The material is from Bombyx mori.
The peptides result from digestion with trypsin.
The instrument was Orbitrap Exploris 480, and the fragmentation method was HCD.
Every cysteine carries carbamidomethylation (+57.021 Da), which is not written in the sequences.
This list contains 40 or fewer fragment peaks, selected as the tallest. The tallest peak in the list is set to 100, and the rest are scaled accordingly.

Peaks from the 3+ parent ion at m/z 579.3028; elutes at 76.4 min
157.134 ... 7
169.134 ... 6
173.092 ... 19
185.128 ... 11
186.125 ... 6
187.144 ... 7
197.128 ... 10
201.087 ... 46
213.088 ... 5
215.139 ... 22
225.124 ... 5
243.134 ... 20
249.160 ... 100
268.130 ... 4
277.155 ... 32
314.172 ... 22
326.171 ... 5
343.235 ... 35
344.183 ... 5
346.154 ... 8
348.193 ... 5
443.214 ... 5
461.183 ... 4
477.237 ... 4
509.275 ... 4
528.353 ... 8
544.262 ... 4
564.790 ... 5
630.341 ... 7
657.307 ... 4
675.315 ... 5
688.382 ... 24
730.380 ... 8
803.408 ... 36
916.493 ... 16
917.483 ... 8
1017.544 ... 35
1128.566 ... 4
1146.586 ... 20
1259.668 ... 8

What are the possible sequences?
YLAELETLDCGKPVK
Confidence: 99%

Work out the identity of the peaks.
{"157.13": "int LA-CO", "169.13": "int PV-CO", "173.09": "int AE-CO", "185.13": "int LA", "186.13": "int GK", "187.14": "int TL-CO", "197.13": "int PV", "201.09": "int AE", "215.14": "int TL", "225.12": "int EL-H2O", "243.13": "int EL", "249.16": "a(2)", "277.16": "b(2)", "314.17": "int LAE", "326.17": "int LET-H2O", "343.24": "y(3)", "344.18": "int LET", "346.15": "int CGK", "348.19": "b(3)", "443.21": "int AELE", "461.18": "int DCGK", "477.24": "b(4)", "509.28": "y(9)^2", "528.35": "y(5)", "564.79": "y(10)-H2O^2", "630.34": "y(11)^2", "688.38": "y(6)", "730.38": "y(13)^2", "803.41": "y(7)", "916.49": "y(8)", "1017.54": "y(9)", "1128.57": "y(10)-H2O", "1146.59": "y(10)", "1259.67": "y(11)"}